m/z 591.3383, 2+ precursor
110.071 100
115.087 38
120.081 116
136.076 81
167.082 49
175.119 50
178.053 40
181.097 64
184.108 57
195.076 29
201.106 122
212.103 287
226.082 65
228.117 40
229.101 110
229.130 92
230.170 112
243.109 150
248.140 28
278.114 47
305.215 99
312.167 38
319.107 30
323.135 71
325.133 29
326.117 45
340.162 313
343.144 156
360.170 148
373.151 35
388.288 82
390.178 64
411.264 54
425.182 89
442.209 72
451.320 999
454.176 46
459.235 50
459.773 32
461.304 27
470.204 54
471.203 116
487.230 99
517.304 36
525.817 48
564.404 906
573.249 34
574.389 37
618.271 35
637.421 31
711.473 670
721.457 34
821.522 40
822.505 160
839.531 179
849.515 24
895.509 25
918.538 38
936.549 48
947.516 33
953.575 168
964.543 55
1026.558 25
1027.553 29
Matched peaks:
imm. F: 120.08
PN-CO internal: 184.11
a2: 201.11
PN internal: 212.10
b2: 229.10
NQ internal: 243.11
whole tag: 305.22
b3-H2O: 325.13
b3-NH3: 326.12
PNQ internal: 340.16
b3: 343.14
NQF internal: 390.18
y1: 451.32
b4-NH3: 454.18
b4: 471.20
PNQF internal: 487.23
y6-NH3^2: 517.30
y6^2: 525.82
y2: 564.40
b5: 618.27
y3: 711.47
y4-H2O: 821.52
y4-NH3: 822.51
y4: 839.53
y5-NH3: 936.55
y5: 953.58
Match: MPNQFLK(tmtpro) (secure)
Mass error: +1.8 ppm | Explained intensity: 72% | Bond coverage: 6 of 6 | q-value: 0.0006 | Residues whose order the peaks leave open: none

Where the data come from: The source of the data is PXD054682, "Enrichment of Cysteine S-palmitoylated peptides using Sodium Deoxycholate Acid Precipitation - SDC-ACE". Species in the dataset: Acyrthosiphon pisum and Mus musculus. Recorded for this sample: material: tissue membrane protein fraction (pooled TMT mix of six tissues); tmt channels: kidney, heart, brain, liver, brown adipose tissue, white adipose tissue (2 replicates each), tissue mixture; extract: SDC-ACE enriched de-palmitoylated peptides; method: TMTpro labelling, high pH RP fractionation, Orbitrap Exploris 480, HCD; fraction: high pH fraction 04. The sample was digested using trypsin. Fragmentation technique: HCD.